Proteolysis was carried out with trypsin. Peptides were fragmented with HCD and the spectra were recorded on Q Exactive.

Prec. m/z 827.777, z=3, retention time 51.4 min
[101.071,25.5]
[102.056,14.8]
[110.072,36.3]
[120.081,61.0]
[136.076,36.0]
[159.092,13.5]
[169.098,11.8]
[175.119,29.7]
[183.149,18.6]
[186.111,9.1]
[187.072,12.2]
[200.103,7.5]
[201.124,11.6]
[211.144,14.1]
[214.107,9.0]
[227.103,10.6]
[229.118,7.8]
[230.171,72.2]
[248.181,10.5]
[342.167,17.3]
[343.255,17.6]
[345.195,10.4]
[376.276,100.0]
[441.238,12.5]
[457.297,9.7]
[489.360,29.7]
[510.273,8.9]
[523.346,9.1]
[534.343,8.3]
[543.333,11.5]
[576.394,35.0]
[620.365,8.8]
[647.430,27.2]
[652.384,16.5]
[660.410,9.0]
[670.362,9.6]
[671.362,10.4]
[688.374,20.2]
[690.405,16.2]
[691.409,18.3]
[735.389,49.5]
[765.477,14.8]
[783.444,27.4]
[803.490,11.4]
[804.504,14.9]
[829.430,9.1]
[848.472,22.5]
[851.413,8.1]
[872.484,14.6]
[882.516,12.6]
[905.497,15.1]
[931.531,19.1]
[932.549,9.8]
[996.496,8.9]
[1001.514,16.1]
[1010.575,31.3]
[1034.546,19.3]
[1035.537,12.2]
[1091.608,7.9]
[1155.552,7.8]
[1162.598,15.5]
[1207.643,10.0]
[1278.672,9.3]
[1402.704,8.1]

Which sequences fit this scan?
1. (tmt)-NLYDIGEQLDSEDLASLK(tmt) (prob. 98%)

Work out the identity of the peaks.
Imm-Q	101.071
Imm-E	102.056
Imm-Y	136.076
whole tag	230.171
y1	376.276
b2	457.297
y2	489.360
y3	576.394
b3	620.365
y4	647.430
b4	735.389
b5	848.472
b6	905.497
b7	1034.546
y8	1091.608
b8	1162.598

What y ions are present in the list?
y1, y2, y3, y4 and y8.